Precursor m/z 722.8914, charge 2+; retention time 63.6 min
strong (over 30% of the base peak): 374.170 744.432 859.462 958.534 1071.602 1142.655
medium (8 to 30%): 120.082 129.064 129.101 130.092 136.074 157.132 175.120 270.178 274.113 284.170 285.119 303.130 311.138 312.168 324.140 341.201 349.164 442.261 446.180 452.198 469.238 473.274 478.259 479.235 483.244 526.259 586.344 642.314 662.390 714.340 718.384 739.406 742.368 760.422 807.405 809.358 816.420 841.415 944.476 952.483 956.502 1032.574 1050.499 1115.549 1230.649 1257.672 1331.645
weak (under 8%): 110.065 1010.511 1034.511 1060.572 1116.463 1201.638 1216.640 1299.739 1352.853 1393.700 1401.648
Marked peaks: [(175.12, "y1 +R"), (473.27, "y4 +NAL"), (744.43, "y7 +SAL"), (859.46, "y8 +D"), (958.53, "y9 +V"), (1071.60, "y10 +I"), (1142.66, "y11 +A"), (303.13, "b3 +SSQ"), (374.17, "b4 +A"), (285.12, "b3-H2O"), (469.24, "b5-H2O"), (841.42, "b9-H2O")]
Interpretation: SSQAIVDSALNALR
Match confidence: confident, 99%
Modifications: none
Molecular formula: C60H105N19O22
Calculated monoisotopic mass: 1443.7682 Da
Explained intensity: 47%
Bond coverage: 7 of 13
Measured neutral mass: 1443.768 Da
Order taken from the database: S1-Q3, S8-L10, N11-L13

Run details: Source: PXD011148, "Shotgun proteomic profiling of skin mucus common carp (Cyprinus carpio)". The sample was prepared from Cyprinus carpio. Experimental condition: material: skin mucus; treatment: Ichthyophthirius multifiliis exposure by cohabitation; time: 1 day post-exposure; group: exposed 1 day. Proteolysis: trypsin. Run on TripleTOF 5600.